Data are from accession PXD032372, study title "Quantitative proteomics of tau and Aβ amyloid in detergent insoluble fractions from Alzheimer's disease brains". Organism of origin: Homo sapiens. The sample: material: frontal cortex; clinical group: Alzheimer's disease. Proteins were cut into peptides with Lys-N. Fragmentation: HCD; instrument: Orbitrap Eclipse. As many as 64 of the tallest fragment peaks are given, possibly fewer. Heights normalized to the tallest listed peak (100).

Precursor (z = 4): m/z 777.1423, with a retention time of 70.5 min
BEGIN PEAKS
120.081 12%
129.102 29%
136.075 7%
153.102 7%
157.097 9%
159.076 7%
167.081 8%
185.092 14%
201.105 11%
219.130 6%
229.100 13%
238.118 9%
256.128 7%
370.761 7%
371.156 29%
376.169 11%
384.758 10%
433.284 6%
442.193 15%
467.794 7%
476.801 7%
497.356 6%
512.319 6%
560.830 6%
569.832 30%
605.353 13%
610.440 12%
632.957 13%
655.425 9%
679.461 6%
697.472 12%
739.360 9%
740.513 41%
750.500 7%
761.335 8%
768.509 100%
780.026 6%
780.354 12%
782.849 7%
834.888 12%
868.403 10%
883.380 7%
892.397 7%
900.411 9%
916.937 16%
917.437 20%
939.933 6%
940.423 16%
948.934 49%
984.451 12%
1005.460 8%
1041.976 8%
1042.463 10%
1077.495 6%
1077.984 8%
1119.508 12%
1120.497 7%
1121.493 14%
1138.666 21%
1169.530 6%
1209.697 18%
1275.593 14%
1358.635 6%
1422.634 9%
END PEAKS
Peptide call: KRVIISAPSADAPMFVM[+15.9949]GVNHEKYDNSL
Assignment confidence: 98%
Modified residues: oxidation on M17 | Calculated monoisotopic mass: 3104.5423 Da | Mass error: -0.7 ppm | Matched intensity: 89% | Bond coverage: 18 of 27 | Source protein: Glyceraldehyde-3-phosphate dehydrogenase (GAPDH, P04406) | Taxon: Homo sapiens | Measured neutral mass: 3104.540 Da | Residues the ladder does not order: K1-I4, F15-V16, G18-V19, K23-N26, S27-L28
Matched peaks:
768.509  b7+
948.934  y16++
740.513  a7+
569.832  b11++
129.102  internal GV-CO
371.156  internal PSAD
1138.666  b11+
917.437  y16-CH4SO++ M+1
1209.697  b12+
940.423  y16-NH3++
916.937  y16-CH4SO++
442.193  internal PSADA
1275.593  y11+
185.092  internal PS
605.353  b12++
229.100  internal PM
632.957  y16+++
834.888  y14++
984.451  y17++
610.440  b5+
780.354  y21+++ M+1
1119.508  y9+
697.472  b6+
120.081  immonium F
376.169  internal PMF
201.105  internal PM-CO
868.403  y7+
384.758  b7++
739.360  y6+
900.411  y15++
238.118  internal SAP-H2O
157.097  internal GV
1422.634  y12+
167.081  internal PS-H2O
1005.460  y8+
1041.976  y18++
256.128  internal SAP
467.794  b9-H2O++
136.075  immonium Y
476.801  b9++
159.076  internal SA
750.500  b7-H2O+
780.026  y21+++
1169.530  y21++
497.356  b4+
512.319  b10++
679.461  b6-H2O+
433.284  b8++
560.830  b11-H2O++
939.933  y16-H2O++
219.130  y2+
1077.495  y19++
1358.635  y12-CH4SO+